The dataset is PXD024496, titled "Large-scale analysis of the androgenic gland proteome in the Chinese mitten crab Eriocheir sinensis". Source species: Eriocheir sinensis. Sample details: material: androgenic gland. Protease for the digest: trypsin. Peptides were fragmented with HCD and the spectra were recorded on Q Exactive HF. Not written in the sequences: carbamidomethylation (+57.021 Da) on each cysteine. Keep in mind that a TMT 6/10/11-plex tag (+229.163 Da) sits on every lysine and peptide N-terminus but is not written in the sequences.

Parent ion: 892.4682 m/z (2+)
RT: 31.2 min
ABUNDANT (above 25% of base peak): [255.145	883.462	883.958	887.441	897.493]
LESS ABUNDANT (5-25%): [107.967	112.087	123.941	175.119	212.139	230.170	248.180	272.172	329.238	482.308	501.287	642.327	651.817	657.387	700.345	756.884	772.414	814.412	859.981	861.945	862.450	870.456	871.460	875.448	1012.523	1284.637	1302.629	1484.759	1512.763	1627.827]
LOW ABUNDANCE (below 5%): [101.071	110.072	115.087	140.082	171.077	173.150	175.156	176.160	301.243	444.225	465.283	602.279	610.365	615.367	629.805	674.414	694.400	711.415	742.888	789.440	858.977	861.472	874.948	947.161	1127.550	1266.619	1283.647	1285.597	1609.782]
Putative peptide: VGDRDDWTQPLPR
Certainty: near certain
Alternatives: none close
Formula: C75[13C]4H123N22[15N]O24
Calculated mass: 1782.9216 Da
Error: +0.1 ppm
Share of listed intensity explained: 72%
Cleavages seen: 11 of 12
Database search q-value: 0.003
Stretches of unproven order: G2-D3
Ion assignments:
y1	175.12
y2	272.17
y4	482.31
y5	610.37
y6	711.42
y7	897.49
y8	1012.52
y9	1127.55
y10	1283.65
y10 2+	642.33
b1	329.24
b3	501.29
b4	657.39
b5	772.41
b6	887.44
b6 2+	444.23
b9	1302.63
b9 2+	651.82
b10 2+	700.35
b11	1512.76
b11 2+	756.88
y2-NH3	255.15
y4-NH3	465.28
y10-NH3	1266.62
b9-NH3	1285.60
a1	301.24
a11	1484.76
p-H2O 2+	883.46
p-NH3 2+	883.96
Q immonium	101.07
R-NH3 immonium	112.09
intact tag	230.17